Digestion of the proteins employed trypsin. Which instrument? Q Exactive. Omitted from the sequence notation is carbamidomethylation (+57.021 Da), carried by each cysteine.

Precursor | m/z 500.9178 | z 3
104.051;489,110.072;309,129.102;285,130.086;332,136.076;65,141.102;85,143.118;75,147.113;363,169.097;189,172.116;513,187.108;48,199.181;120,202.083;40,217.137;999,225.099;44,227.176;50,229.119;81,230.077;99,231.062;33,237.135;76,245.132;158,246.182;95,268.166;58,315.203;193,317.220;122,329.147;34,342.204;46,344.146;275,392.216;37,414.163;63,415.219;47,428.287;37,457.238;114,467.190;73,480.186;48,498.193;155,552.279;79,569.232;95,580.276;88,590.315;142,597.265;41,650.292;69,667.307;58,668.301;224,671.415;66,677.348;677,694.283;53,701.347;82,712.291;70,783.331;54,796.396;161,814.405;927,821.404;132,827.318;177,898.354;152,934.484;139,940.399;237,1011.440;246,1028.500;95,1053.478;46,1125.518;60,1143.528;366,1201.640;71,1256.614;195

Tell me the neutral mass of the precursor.
Computed: 1499.732 Da. Method: (m/z − 1.00728) × 3.

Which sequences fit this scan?
MLIDDVHSSADAVK, 99%

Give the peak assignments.
a2 217.137
y8 814.405
y7 677.348
immonium M 104.051
y11 1143.528
y1 147.113
y1-NH3 130.086
immonium H 110.072
y1-H2O 129.102
int. IDD 344.146
y12 1256.614
y8-H2O 796.396
b2 245.132
y6 590.315
y3 317.220
int. LI-CO 199.181
y9²⁺ 457.238
y2 246.182
y10 1028.500
int. ID 229.119
int. VH 237.135
int. DDVH 467.190
y11-H2O 1125.518
int. LI 227.176
y4-NH3 415.219
int. LID 342.204
int. HS 225.099
int. DD 231.062

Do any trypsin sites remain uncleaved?
Count: 0.

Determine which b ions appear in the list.
b2.

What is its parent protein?
glycerophosphodiester phosphodiesterase (glpQ, A0AAE6IW36, Treponema phagedenis), residues 278 to 291.